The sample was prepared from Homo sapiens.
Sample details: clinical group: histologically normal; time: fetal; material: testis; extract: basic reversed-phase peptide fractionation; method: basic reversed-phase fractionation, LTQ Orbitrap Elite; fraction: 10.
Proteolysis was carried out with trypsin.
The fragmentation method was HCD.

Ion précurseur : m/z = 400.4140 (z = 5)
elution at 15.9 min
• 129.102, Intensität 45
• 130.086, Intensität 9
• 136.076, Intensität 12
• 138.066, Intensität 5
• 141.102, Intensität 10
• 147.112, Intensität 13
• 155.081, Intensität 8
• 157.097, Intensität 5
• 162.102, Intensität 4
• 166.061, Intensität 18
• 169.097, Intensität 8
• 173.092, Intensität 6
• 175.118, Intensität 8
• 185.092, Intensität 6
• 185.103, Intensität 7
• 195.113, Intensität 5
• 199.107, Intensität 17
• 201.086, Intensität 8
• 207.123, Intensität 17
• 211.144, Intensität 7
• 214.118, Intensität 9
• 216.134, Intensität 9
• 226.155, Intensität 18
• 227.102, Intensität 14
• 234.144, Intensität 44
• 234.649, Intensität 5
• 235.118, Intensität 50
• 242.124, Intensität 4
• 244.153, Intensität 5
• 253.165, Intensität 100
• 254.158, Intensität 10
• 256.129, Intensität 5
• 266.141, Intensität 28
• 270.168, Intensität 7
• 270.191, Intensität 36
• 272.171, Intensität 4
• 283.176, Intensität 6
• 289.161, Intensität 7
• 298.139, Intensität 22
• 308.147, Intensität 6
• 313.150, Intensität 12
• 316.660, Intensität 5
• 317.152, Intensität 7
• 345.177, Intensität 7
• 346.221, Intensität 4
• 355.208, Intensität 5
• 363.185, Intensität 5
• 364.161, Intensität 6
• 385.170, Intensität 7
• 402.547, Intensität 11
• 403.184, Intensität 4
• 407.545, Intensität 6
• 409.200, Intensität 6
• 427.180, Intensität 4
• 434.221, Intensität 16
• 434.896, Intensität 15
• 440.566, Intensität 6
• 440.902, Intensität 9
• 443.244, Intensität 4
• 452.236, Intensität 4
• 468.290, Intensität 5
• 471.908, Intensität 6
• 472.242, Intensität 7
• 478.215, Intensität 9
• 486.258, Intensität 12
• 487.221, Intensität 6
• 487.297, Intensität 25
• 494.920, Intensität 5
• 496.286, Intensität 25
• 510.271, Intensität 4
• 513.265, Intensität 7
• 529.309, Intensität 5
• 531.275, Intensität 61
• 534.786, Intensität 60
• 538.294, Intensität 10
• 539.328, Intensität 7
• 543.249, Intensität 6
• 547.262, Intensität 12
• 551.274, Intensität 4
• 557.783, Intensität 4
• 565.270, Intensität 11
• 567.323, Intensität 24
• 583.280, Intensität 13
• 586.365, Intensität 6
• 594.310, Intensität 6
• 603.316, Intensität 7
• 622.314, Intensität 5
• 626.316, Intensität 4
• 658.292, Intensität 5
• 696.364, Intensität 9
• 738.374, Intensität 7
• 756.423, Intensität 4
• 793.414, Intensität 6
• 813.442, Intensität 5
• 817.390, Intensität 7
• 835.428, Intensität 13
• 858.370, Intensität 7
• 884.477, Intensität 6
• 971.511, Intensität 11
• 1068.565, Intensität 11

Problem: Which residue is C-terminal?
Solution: Lysine [K].

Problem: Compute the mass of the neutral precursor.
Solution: In daltons, 1997.034, from (m/z − 1.00728) × 5.

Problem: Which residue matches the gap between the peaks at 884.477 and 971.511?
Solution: The difference is 87.034, which corresponds to serine (S), residue mass 87.032.

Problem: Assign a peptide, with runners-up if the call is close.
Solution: LRPEAQ(+0.98)PHPSAGPKPAESK
Posterior probability: 0.99

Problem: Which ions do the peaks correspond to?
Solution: 147.11: y1 | 234.14: y2 | 363.19: y3 | 434.22: y4 | 531.28: y5 | 266.14: y5^2+ | 756.42: y7 | 813.44: y8 | 884.48: y9 | 971.51: y10 | 486.26: y10^2+ | 1068.57: y11 | 534.79: y11^2+ | 603.32: y12^2+ | 402.55: y12^3+ | 434.90: y13^3+ | 270.19: b2 | 496.29: b4 | 567.32: b5 | 696.36: b6 | 793.41: b7 | 557.78: b10^2+ | 129.10: y1-H2O | 130.09: y1-NH3 | 216.13: y2-H2O | 345.18: y3-H2O | 173.09: y3-H2O^2+ | 513.27: y5-H2O | 594.31: y12-H2O^2+ | 253.17: b2-NH3 | 175.12: b3-H2O^2+ | 468.29: a4 | 539.33: a5 | 141.10: internal PA-CO | 155.08: internal GP | 157.10: internal PS-CO | 169.10: internal PA | 185.09: internal PS | 199.11: internal PE-CO | 201.09: internal EA | 207.12: internal PH-CO | 226.16: internal PK | 227.10: internal PE | 235.12: internal PH | 254.16: internal RP | 256.13: internal PSA | 283.18: internal GPK | 298.14: internal PEA | 313.15: internal PSAG | 364.16: internal Q(+0.98)PH | 385.17: internal PAES | 427.18: internal PEAQ(+0.98) | 538.29: internal PSAGPK | 547.26: internal PHPSAG

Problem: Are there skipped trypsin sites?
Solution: No site was missed.

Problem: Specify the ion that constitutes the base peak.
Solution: The m/z 253.165 peak is b2-NH3, meaning the first 2 residues (LR), charge 1+ after loss of ammonia.

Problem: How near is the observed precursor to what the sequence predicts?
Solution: Calculated m/z: 400.4139; error: +0.3 ppm.